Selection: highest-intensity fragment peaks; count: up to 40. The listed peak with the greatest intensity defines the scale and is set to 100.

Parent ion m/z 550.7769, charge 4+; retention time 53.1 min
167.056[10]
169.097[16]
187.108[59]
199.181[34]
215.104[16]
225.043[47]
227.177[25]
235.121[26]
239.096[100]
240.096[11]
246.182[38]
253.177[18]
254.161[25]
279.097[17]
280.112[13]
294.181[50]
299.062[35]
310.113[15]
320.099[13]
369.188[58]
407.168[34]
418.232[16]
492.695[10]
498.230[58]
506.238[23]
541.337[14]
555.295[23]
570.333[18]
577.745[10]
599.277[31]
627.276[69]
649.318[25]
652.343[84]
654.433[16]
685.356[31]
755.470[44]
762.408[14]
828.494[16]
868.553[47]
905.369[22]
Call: GLC[Carbamidomethyl]FLHHEC[Carbamidomethyl]LPAIPHGDVK
Match confidence: 0.90
Formula: C98H150N28O26S2
Bonds covered: 5 of 18
Order not shown by the fragments: G1-C9, L10-I13, G16-D17, V18-K19
Fragment annotation: 246.18 [y(2)], 418.23 [y(4)], 555.30 [y(5)], 577.75 [b(9) 2+], 652.34 [y(6)]

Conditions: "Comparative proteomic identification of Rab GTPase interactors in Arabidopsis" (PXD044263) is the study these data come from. The sample was obtained from Arabidopsis thaliana. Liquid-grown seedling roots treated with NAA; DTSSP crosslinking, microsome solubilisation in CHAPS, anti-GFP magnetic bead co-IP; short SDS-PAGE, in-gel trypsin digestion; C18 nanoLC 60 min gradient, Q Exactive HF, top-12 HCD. Sample details: strain: Col-0; material: roots; treatment: naphthyl acetic acid; dose: 5 µM; time: 3 days after treatment (17 days growth); medium: 0.3x Murashige and Skoog, 1% sucrose, liquid; extract: anti-GFP co-immunoprecipitation of crosslinked microsomes. Digest: trypsin.